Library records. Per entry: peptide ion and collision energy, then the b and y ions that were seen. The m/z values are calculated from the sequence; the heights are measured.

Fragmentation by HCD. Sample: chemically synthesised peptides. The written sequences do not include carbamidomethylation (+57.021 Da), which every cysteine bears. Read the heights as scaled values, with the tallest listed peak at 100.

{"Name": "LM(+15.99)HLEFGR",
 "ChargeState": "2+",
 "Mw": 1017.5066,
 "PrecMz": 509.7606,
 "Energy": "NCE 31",
 "ms2": [[175.12, 4, "y_1"], [232.14, 4, "y_2"], [261.13, 6, "b_2"], [379.21, 16, "y_3"], [379.70, 100, "y_6^2"], [398.19, 9, "b_3"], [453.22, 25, "y_7^2"], [508.25, 34, "y_4"], [511.27, 3, "b_4"], [621.34, 44, "y_5"], [640.31, 2, "b_5"], [758.39, 61, "y_6"], [905.43, 1, "y_7"]]}

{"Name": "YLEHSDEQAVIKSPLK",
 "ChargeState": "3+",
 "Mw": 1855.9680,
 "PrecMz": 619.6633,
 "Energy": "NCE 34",
 "ms2": [[147.11, 100, "y_1"], [260.20, 13, "y_2"], [272.13, 22, "b_4^2"], [277.15, 17, "b_2"], [343.23, 8, "y_6^2"], [357.25, 56, "y_3"], [392.77, 8, "y_7^2"], [437.68, 8, "b_7^2"], [444.28, 51, "y_4"], [501.71, 26, "b_8^2"], [537.23, 11, "b_9^2"], [543.26, 16, "b_4"], [572.38, 37, "y_5"], [685.46, 47, "y_6"], [726.40, 16, "y_13^2"], [745.32, 14, "b_6"], [784.53, 21, "y_7"], [790.92, 13, "y_14^2"], [847.46, 7, "y_15^2"], [855.57, 12, "y_8"], [874.36, 18, "b_7"], [1002.42, 16, "b_8"], [1073.45, 34, "b_9"], [1172.52, 18, "b_10"]]}

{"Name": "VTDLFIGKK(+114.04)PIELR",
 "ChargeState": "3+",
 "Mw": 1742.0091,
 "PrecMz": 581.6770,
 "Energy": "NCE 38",
 "ms2": [[175.12, 17, "y_1"], [201.12, 32, "b_2"], [288.20, 29, "y_2"], [316.15, 17, "b_3"], [417.25, 8, "y_3"], [499.31, 10, "y_7^2"], [527.82, 27, "y_8^2"], [530.33, 4, "y_4"], [584.36, 19, "y_9^2"], [627.38, 100, "y_5"], [657.90, 12, "y_10^2"], [714.44, 5, "y_11^2"], [822.48, 6, "y_13^2"], [869.52, 37, "y_6"], [997.62, 12, "y_7"], [1054.64, 83, "y_8"], [1167.72, 22, "y_9"], [1314.79, 6, "y_10"]]}

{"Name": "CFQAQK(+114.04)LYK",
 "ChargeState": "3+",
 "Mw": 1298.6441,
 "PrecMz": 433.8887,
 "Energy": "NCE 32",
 "ms2": [[147.11, 73, "y_1"], [308.11, 40, "b_2"], [310.18, 100, "y_2"], [423.26, 51, "y_3"], [436.16, 70, "b_3"], [507.20, 34, "b_4"], [635.26, 11, "b_5"], [665.40, 36, "y_4"], [793.46, 5, "y_5"], [864.49, 8, "y_6"]]}